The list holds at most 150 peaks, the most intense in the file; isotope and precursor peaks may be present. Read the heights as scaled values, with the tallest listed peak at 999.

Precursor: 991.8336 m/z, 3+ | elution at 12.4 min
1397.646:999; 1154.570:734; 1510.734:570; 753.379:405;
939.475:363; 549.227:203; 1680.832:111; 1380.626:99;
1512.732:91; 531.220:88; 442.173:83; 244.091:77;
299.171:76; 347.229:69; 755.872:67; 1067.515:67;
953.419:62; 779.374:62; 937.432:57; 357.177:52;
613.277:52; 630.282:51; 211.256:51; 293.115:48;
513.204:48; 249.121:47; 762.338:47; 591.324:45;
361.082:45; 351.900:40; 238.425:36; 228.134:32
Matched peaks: 347.229: y3+; 753.379: y6+; 939.475: y8+; 1067.515: y9+; 1154.570: y10+; 1397.646: y12+; 1510.734: y13+; 755.872: y13++; 1680.832: y15+; 549.227: b5+; 953.419: b9+; 1380.626: y12-NH3+; 531.220: b5-H2O+; 630.282: b6-H2O+; 249.121: a2+; 228.134: internal VQ; 244.091: internal DQ; 299.171: internal QGI; 357.177: internal IDQ
Call: EFNSAVFTGLVQGIIDQSQSVYNELSK
Match confidence: 0.80
Other candidates: EFNSAVFTGLVQGIIDQSQSVYSELNK (confidence 0.10)
More than one sequence is compatible with the scan.
Observed mass: 2972.479 Da

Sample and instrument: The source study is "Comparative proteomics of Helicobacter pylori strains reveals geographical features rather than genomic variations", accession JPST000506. Conditions of this sample: organism: Helicobacter pylori. Protease used: trypsin.